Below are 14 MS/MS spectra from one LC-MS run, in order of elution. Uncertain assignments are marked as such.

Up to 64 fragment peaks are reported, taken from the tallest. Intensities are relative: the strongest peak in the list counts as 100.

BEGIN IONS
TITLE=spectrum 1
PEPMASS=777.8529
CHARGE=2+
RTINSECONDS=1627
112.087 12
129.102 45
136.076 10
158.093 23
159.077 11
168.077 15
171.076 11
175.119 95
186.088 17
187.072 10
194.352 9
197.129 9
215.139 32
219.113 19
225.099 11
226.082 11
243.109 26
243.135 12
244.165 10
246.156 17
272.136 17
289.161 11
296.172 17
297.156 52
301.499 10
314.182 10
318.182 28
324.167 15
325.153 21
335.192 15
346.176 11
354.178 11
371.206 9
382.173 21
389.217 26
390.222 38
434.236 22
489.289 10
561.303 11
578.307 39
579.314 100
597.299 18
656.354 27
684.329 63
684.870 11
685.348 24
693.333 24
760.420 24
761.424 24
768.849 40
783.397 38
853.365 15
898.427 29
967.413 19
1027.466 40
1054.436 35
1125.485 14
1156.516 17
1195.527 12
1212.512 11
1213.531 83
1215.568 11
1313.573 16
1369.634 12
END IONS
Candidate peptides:
- QGGVGEEDVSYTSAR (90%)
Share of listed intensity explained: 47%
What each peak is: y1 at 175.119 | y2 at 246.156 | y4 at 434.236 | y5 at 597.299 | y6 at 684.329 | y7 at 783.397 | y8 at 898.427 | y9 at 1027.466 | y10 at 1156.516 | y11 at 1213.531 | y13 at 1369.634 | b2 at 186.088 | b3 at 243.109 | y11-H2O at 1195.527 | b2-H2O at 168.077 | b3-H2O at 225.099 | b3-NH3 at 226.082 | b4-H2O at 324.167 | b4-NH3 at 325.153 | b5-NH3 at 382.173 | b9-H2O at 853.365 | a2 at 158.093 | prec-H2O(2+) at 768.849 | internal SA at 159.077 | internal GE at 187.072 | R-NH3 immonium at 112.087 | Y immonium at 136.076

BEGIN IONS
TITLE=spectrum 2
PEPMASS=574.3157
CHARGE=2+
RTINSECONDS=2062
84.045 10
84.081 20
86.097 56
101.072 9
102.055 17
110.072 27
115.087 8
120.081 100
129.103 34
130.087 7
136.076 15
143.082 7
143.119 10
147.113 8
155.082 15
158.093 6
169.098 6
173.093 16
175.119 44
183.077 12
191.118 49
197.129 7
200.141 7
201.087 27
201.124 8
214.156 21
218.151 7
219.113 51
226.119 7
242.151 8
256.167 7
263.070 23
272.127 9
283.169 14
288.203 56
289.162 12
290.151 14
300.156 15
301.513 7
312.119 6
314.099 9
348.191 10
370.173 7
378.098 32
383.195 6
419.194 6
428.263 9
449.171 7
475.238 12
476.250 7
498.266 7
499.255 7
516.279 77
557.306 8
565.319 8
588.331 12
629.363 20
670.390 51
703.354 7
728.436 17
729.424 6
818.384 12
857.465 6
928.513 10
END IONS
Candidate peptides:
- FAAEVLPANSK isolated at M+1 (99%)
Share of listed intensity explained: 49% | Protein match: GNAT family N-acetyltransferase (OGH68_27920, A0ABY6ID49) | Protein positions: 146-156
What each peak is: y1 at 147.113 | y3 at 348.191 | y5 at 516.279 | y6 at 629.363 | y7 at 728.436 | y9 at 928.513 | b2 at 219.113 | b3 at 290.151 | b4 at 419.194 | y1-H2O at 129.103 | y1-NH3 at 130.087 | y5-H2O at 498.266 | y5-NH3 at 499.255 | a2 at 191.118 | internal AAE at 272.127 | internal AEV at 300.156 | internal PANS at 370.173 | E-H2O immonium at 84.045 | K-NH3 immonium at 84.081 | L/I immonium at 86.097 | E immonium at 102.055 | F immonium at 120.081

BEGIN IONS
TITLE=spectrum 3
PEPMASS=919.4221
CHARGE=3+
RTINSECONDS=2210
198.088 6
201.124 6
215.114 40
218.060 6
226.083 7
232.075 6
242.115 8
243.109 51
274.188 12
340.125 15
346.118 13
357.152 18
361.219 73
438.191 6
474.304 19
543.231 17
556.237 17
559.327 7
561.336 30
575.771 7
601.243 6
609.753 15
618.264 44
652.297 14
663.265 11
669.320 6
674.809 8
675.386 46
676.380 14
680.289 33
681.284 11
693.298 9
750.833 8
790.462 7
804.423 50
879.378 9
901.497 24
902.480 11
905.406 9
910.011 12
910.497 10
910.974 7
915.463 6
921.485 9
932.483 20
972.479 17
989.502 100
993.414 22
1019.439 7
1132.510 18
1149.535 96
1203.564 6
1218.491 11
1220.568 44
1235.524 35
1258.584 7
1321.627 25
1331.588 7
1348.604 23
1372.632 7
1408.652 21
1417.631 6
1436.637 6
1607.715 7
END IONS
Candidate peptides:
- (+57.02)-NANWHPQNTDLSTAC(+57.02)GQENSISVR (40%)
What each peak is: y2 at 274.188 | y3 at 361.219 | y4 at 474.304 | y5 at 561.336 | y6 at 675.386 | y7 at 804.423 | y8 at 932.483 | y9 at 989.502 | y10 at 1149.535 | y11 at 1220.568 | y12 at 1321.627 | y13 at 1408.652 | b2 at 243.109 | b3 at 357.152 | b4 at 543.231 | b5 at 680.289 | b7 at 905.406 | b8 at 1019.439 | b10 at 1235.524 | b10(2+) at 618.264 | b11 at 1348.604 | b11(2+) at 674.809 | b14 at 1607.715 | y8-NH3 at 915.463 | y9-NH3 at 972.479 | y10-NH3 at 1132.510 | b2-NH3 at 226.083 | b3-NH3 at 340.125 | b5-NH3 at 663.265 | b10-NH3 at 1218.491 | b10-NH3(2+) at 609.753 | b11-NH3 at 1331.588 | b12-H2O at 1417.631 | a2 at 215.114 | a5 at 652.297 | internal LS at 201.124 | internal C(+57.02)G at 218.060 | internal AC(+57.02) at 232.075 | internal C(+57.02)GQ at 346.118 | internal NWH at 438.191 | internal PQNTD at 556.237 | internal PQNTDL at 669.320

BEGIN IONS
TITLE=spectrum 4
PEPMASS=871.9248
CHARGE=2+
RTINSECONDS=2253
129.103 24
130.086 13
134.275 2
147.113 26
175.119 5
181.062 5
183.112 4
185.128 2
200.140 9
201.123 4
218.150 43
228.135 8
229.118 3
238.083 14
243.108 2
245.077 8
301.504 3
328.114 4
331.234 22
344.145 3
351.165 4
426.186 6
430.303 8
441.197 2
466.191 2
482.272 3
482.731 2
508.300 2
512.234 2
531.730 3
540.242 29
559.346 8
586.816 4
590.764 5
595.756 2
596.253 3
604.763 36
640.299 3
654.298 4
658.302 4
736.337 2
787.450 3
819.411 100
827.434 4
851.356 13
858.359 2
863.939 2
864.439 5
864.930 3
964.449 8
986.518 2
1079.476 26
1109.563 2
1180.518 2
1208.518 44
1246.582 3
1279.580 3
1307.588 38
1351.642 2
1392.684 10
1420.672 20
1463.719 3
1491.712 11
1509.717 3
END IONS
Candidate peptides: not identified

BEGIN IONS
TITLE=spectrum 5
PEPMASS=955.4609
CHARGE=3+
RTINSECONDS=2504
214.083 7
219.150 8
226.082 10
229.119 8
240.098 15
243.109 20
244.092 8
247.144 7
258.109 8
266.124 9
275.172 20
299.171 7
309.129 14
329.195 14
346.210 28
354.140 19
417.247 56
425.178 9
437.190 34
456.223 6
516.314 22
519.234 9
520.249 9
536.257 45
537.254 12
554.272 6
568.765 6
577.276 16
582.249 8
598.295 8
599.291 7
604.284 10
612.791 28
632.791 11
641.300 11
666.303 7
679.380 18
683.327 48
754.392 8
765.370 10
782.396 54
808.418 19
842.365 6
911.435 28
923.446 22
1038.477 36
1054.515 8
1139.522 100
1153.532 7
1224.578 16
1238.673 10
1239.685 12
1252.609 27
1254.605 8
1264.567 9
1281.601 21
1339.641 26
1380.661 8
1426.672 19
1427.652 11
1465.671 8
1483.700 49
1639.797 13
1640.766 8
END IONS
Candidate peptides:
- NGHQVFVEQNAGVGSSITDDEYVAAGAK isolated at M+1 (99%)
Share of listed intensity explained: 84%
What each peak is: y3 at 275.172 | y4 at 346.210 | y5 at 417.247 | y6 at 516.314 | y7 at 679.380 | y8 at 808.418 | y9 at 923.446 | y10 at 1038.477 | y11 at 1139.522 | y12 at 1252.609 | y13 at 1339.641 | y14 at 1426.672 | y15 at 1483.700 | y17 at 1639.797 | b3 at 309.129 | b4 at 437.190 | b5 at 536.257 | b6 at 683.327 | b7 at 782.396 | b8 at 911.435 | b8(2+) at 456.223 | b9(2+) at 520.249 | b10 at 1153.532 | b10(2+) at 577.276 | b11 at 1224.578 | b11(2+) at 612.791 | b12 at 1281.601 | b12(2+) at 641.300 | b13 at 1380.661 | y15-H2O at 1465.671 | b5-NH3 at 519.234 | b6-NH3 at 666.303 | b7-NH3 at 765.370 | b10-NH3(2+) at 568.765 | b11-NH3(2+) at 604.284 | b12-NH3 at 1264.567 | b12-NH3(2+) at 632.791 | internal VF-CO at 219.150 | internal VE at 229.119 | internal EQ-H2O at 240.098 | internal QN at 243.109 | internal VF at 247.144 | internal EQ at 258.109 | internal HQ at 266.124 | internal VAAG at 299.171

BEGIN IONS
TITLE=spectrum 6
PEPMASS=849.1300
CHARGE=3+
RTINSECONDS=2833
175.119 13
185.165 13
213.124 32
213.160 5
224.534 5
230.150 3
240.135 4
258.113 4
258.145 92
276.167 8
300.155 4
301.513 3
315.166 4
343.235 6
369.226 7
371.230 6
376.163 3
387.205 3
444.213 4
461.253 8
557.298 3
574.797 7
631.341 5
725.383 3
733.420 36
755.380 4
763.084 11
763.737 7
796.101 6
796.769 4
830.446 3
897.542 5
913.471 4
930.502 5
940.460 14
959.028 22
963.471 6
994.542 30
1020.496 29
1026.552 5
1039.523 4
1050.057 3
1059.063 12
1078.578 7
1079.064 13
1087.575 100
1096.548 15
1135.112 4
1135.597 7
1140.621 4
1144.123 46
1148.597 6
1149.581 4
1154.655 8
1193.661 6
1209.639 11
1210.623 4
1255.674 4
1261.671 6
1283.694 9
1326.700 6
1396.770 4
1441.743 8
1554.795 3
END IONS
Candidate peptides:
- SAVIGEAGSLRIELKGDDGSTTVLR isolated at M+1 (99%)
Share of listed intensity explained: 74% | Protein match: Isocitrate dehydrogenase [NADP] (OGH68_02870, A0ABY6I0M4) | Protein positions: 187-211
What each peak is: y1 at 175.119 | y7 at 733.420 | y9 at 963.471 | y10 at 1020.496 | y11 at 1148.597 | y11(2+) at 574.797 | y12 at 1261.671 | y12(2+) at 631.341 | y15(2+) at 830.446 | y17(2+) at 930.502 | y18(2+) at 959.028 | y19(2+) at 994.542 | y20(2+) at 1059.063 | y21(2+) at 1087.575 | y22(2+) at 1144.123 | y22(3+) at 763.084 | y23(2+) at 1193.661 | y23(3+) at 796.101 | b3 at 258.145 | b4 at 371.230 | b6 at 557.298 | b12 at 1154.655 | b13 at 1283.694 | b14 at 1396.770 | y20-H2O(2+) at 1050.057 | y21-H2O(2+) at 1078.578 | y21-NH3(2+) at 1079.064 | y22-H2O(2+) at 1135.112 | y22-NH3(2+) at 1135.597 | b3-H2O at 240.135 | a3 at 230.150 | a4 at 343.235 | internal VI-CO at 185.165 | internal VI at 213.160 | internal IGE at 300.155

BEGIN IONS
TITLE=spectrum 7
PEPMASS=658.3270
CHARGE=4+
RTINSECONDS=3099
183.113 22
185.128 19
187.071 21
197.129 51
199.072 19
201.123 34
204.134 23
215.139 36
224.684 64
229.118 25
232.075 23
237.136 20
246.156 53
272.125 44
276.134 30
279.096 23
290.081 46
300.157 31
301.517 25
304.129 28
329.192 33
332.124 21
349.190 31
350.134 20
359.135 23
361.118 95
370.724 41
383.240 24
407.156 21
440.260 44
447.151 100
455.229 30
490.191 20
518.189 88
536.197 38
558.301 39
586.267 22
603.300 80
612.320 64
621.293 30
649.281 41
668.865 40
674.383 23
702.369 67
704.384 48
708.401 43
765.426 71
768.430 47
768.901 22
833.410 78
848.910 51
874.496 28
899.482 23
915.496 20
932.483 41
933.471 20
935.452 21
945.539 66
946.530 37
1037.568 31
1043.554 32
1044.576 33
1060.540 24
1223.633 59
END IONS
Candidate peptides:
- EGYDAIITAC(+57.02)EALGEGSK(+57.02)PLDHVK (30%)
- EGYDAIITAC(+57.02)EALGEGSKPLDH(+57.02)VK (30%)
- EGYDAIITAC(+57.02)EALGEGSKPLDHVK(+57.02) (10%)
What each peak is (best match): y3 at 383.240 | y6 at 708.401 | y9 at 1037.568 | y11 at 1223.633 | y11(2+) at 612.320 | y12(2+) at 668.865 | y13(2+) at 704.384 | y14(2+) at 768.901 | y15(2+) at 848.910 | b2 at 187.071 | b3 at 350.134 | b5 at 536.197 | b6 at 649.281 | b3-H2O at 332.124 | b4-H2O at 447.151 | b5-H2O at 518.189 | internal DAI at 300.157 | internal AC(+57.02)E at 361.118 | internal GYDA at 407.156

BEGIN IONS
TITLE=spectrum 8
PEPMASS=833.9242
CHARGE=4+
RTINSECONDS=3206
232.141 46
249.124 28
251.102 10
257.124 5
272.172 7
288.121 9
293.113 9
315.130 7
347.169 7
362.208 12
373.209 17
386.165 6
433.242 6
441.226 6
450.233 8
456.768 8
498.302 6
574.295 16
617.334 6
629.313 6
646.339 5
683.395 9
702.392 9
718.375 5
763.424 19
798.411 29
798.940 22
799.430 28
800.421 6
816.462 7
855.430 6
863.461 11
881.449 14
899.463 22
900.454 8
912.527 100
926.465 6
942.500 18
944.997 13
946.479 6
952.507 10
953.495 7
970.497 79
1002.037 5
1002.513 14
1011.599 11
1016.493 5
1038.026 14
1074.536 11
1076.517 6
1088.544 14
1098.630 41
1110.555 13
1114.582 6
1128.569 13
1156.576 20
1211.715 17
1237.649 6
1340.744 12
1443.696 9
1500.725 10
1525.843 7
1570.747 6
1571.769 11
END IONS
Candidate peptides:
- LRVENADTAWTADYEAGQEISVPLKNIDGR isolated at M+1 (99%)
Share of listed intensity explained: 71% | Protein match: Phosphoribosylformylglycinamidine synthase subunit PurQ (purQ, A0ABY6I7X8) | Protein positions: 118-147
What each peak is: y2 at 232.141 | y3 at 347.169 | y5 at 574.295 | y6 at 702.392 | y8 at 912.527 | y8(2+) at 456.768 | y9 at 1011.599 | y10 at 1098.630 | y11 at 1211.715 | y12 at 1340.744 | y14 at 1525.843 | y14(2+) at 763.424 | y15(2+) at 798.940 | y16(2+) at 863.461 | y17(2+) at 944.997 | y18(2+) at 1002.513 | y19(2+) at 1038.026 | y20(2+) at 1088.544 | b4 at 498.302 | b6 at 683.395 | b7 at 798.411 | b8 at 899.463 | b8(2+) at 450.233 | b9 at 970.497 | b10 at 1156.576 | b11(2+) at 629.313 | b13 at 1443.696 | b8-H2O at 881.449 | b8-H2O(2+) at 441.226 | b29-NH3(2+) at 1570.747 | a9 at 942.500 | internal AGQ at 257.124 | internal ADT at 288.121 | internal YE at 293.113 | internal ENA at 315.130 | internal EAGQ at 386.165

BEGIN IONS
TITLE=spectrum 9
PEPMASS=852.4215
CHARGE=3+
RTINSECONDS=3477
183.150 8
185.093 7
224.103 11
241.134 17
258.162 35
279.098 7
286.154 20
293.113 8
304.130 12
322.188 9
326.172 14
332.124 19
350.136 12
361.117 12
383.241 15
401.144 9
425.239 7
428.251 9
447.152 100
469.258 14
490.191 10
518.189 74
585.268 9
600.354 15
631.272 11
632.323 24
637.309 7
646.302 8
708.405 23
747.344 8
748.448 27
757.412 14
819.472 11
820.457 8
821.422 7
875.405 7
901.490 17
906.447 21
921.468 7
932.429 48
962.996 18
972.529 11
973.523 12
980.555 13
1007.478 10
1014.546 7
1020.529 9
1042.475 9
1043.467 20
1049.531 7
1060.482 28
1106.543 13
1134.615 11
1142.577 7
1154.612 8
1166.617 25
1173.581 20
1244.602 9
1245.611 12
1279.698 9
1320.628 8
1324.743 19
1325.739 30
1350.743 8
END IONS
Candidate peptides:
- DAKIDTLYEGTTAIQGQDYFFR isolated at M+3 (99%)
Share of listed intensity explained: 28% | Protein match: Acyl-CoA dehydrogenase (OGH68_19045, A0ABY6I8U2) | Protein positions: 437-458
What each peak is: y2 at 322.188 | y3 at 469.258 | y4 at 632.323 | y5 at 747.344 | y6 at 875.405 | y7 at 932.429 | y8 at 1060.482 | y9 at 1173.581 | y10 at 1244.602 | b4 at 428.251 | b7 at 757.412 | b9 at 1049.531 | b10 at 1106.543 | b19(2+) at 1042.475 | y8-NH3 at 1043.467 | b12-NH3(2+) at 646.302 | internal YEG-H2O at 332.124 | internal YEG at 350.136 | y10 isotope at 1245.611

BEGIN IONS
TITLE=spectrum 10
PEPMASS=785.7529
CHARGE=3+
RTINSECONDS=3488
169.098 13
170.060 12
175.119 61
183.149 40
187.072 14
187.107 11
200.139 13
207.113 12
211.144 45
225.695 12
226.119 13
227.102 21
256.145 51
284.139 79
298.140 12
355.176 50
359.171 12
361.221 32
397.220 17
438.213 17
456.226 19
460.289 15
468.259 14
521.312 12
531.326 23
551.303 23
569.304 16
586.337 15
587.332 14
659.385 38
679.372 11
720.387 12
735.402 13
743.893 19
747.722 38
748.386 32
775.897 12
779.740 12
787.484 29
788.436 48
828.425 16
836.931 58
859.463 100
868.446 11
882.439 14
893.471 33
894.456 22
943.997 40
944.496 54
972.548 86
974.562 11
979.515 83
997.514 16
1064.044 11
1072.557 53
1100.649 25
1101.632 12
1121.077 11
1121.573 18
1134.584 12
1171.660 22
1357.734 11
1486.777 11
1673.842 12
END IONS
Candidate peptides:
- IPWATLGEEGEAKLAEQAVSVR isolated at M+1 (99%)
Share of listed intensity explained: 84%
What each peak is: y1 at 175.119 | y3 at 361.221 | y4 at 460.289 | y5 at 531.326 | y6 at 659.385 | y7 at 788.436 | y8 at 859.463 | y9 at 972.548 | y10 at 1100.649 | y11 at 1171.660 | y11(2+) at 586.337 | y13 at 1357.734 | y13(2+) at 679.372 | y14 at 1486.777 | y14(2+) at 743.893 | y16(2+) at 836.931 | y17(2+) at 893.471 | y18(2+) at 943.997 | y19(2+) at 979.515 | y20(2+) at 1072.557 | y21(2+) at 1121.077 | y21(3+) at 747.722 | b2 at 211.144 | b3 at 397.220 | b4 at 468.259 | b5 at 569.304 | b8 at 868.446 | b9 at 997.514 | b14(2+) at 748.386 | y16-NH3(2+) at 828.425 | y20-NH3(2+) at 1064.044 | b5-H2O at 551.303 | a2 at 183.149 | prec-NH3(3+) at 779.740 | internal VS-H2O at 169.098 | internal GE at 187.072 | internal VS at 187.107 | internal AK at 200.139 | internal PW-CO at 256.145 | internal PW at 284.139 | internal PWA at 355.176 | internal WAT at 359.171 | internal PWAT at 456.226 | y18(2+) isotope at 944.496 | y21(2+) isotope at 1121.573

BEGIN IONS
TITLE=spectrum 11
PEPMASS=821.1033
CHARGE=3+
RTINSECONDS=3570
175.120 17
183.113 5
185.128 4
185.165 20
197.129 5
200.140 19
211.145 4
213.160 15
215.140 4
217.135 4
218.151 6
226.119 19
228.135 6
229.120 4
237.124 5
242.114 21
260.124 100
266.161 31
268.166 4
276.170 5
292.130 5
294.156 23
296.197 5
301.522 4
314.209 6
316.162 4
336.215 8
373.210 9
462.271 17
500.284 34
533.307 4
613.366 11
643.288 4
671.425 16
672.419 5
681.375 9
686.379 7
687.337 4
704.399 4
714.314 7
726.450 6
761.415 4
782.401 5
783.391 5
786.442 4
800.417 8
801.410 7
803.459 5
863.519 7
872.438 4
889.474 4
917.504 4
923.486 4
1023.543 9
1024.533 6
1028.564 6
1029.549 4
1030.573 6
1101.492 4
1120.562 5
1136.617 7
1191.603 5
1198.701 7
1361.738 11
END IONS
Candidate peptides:
- VLTFKDVNIEELNKSDLELPGS isolated at M+1 (90%)
Share of listed intensity explained: 33% | Protein match: DUF2469 domain-containing protein (OGH68_26585, A0ABY6IFJ3) | Protein positions: 81-102
What each peak is: y3 at 260.124 | y4 at 373.210 | b2 at 213.160 | b3 at 314.209 | b6 at 704.399 | b7 at 803.459 | b8 at 917.504 | b16(2+) at 923.486 | y3-H2O at 242.114 | b3-H2O at 296.197 | b6-H2O at 686.379 | b7-NH3 at 786.442 | a2 at 185.165 | internal LPG at 268.166

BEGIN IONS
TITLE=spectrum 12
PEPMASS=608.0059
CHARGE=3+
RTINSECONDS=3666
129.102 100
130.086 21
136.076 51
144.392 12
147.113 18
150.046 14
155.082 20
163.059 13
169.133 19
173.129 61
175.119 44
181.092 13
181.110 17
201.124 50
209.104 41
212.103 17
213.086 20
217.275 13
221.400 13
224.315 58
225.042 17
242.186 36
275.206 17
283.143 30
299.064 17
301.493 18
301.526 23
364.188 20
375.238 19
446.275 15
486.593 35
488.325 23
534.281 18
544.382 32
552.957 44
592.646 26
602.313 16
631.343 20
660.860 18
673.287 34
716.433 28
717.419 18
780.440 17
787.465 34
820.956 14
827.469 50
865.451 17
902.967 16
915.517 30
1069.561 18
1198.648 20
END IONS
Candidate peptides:
- TVYFIGAGPGAADLITVR isolated at M+1 (90%)
Share of listed intensity explained: 30% | Protein match: Precorrin-4 C(11)-methyltransferase (cobM, A0ABY6I4G3) | Protein positions: 2-19
What each peak is: y1 at 175.119 | y3 at 375.238 | y4 at 488.325 | y6 at 716.433 | y7 at 787.465 | y9 at 915.517 | b2 at 201.124 | b3 at 364.188 | a2 at 173.129 | internal GPG at 212.103 | internal GAGP at 283.143 | Y immonium at 136.076

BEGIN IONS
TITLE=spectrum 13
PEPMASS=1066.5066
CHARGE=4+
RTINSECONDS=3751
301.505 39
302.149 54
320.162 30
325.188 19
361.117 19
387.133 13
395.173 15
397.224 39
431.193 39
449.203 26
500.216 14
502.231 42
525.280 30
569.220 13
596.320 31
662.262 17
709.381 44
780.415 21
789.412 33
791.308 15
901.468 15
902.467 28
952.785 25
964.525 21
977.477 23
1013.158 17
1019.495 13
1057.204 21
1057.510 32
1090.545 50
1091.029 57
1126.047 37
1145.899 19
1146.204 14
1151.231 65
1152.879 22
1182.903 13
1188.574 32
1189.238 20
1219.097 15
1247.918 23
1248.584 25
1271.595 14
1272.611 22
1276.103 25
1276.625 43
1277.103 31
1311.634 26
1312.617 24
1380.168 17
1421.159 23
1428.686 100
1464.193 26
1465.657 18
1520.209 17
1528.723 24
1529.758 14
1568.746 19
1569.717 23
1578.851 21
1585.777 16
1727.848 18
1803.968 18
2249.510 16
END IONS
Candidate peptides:
- AFTEAC(+57.02)EPWLQAPHANWAPENFDRAAWEAIAPHAQTR isolated at M+3 (75%)
- AFTEAC(+57.02)EPWLQ(+0.98)APHANWAPENFDRAAWEAIAPHAQTR isolated at M+2 (15%)
What each peak is (best match): y6 at 709.381 | y7 at 780.415 | y9 at 964.525 | y14(2+) at 789.412 | y17(2+) at 977.477 | y19(2+) at 1090.545 | y20(2+) at 1126.047 | y21(2+) at 1219.097 | y22(2+) at 1276.103 | y23(2+) at 1311.634 | y24(2+) at 1380.168 | y25(2+) at 1428.686 | y25(3+) at 952.785 | y26(2+) at 1464.193 | y30(3+) at 1151.231 | b3 at 320.162 | b4 at 449.203 | b3-H2O at 302.149 | b4-H2O at 431.193 | b5-H2O at 502.231 | b6-H2O at 662.262 | b7-H2O at 791.308 | internal EAC(+57.02) at 361.117 | internal C(+57.02)EP at 387.133 | internal PWL at 397.224 | internal PWLQ at 525.280 | internal PWLQA at 596.320

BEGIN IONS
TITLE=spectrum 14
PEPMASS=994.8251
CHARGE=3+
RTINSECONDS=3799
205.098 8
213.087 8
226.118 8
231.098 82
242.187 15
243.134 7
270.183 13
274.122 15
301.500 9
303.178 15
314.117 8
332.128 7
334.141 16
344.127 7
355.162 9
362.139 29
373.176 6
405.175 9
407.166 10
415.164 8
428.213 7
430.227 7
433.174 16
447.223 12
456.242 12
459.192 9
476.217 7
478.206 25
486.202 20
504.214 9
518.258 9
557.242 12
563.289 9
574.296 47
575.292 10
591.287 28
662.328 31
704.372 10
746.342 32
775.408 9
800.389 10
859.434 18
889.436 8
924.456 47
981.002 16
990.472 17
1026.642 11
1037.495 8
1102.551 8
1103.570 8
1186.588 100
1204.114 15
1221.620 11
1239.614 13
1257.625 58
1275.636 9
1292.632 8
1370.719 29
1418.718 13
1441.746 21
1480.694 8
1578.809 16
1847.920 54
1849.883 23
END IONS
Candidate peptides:
- TEMAAAGFEILPGDHAIAPVMIGDAAEAGR isolated at M+1 (99%)
Share of listed intensity explained: 75% | Protein match: 2-amino-3-ketobutyrate coenzyme A ligase (kbl, A0ABY6IGE9) | Protein positions: 312-341
What each peak is: y3 at 303.178 | y6 at 574.296 | y8 at 746.342 | y9 at 859.434 | y10 at 990.472 | y12 at 1186.588 | y13 at 1257.625 | y14 at 1370.719 | y15 at 1441.746 | y16 at 1578.809 | y19 at 1847.920 | y19(2+) at 924.456 | y20(2+) at 981.002 | y24(2+) at 1204.114 | y25(2+) at 1239.614 | b2 at 231.098 | b3 at 362.139 | b4 at 433.174 | b5 at 504.214 | b26(2+) at 1275.636 | b2-H2O at 213.087 | b3-H2O at 344.127 | b4-H2O at 415.164 | b5-H2O at 486.202 | b6-H2O at 557.242 | b18-H2O(2+) at 889.436 | a3 at 334.141 | a5 at 476.217 | internal GF at 205.098 | internal EI at 243.134 | internal MAA at 274.122 | internal EMA-H2O at 314.117 | internal EMA at 332.128 | internal AGFE at 405.175 | internal PGDH at 407.166 | internal GFEI at 447.223 | internal PGDHA at 478.206 | internal PGDHAI at 591.287

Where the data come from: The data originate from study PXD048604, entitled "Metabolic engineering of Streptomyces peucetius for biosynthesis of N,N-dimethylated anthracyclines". The sample was prepared from Streptomyces peucetius subsp. caesius. Digestion: trypsin. Run on Q Exactive HF, fragmented with HCD.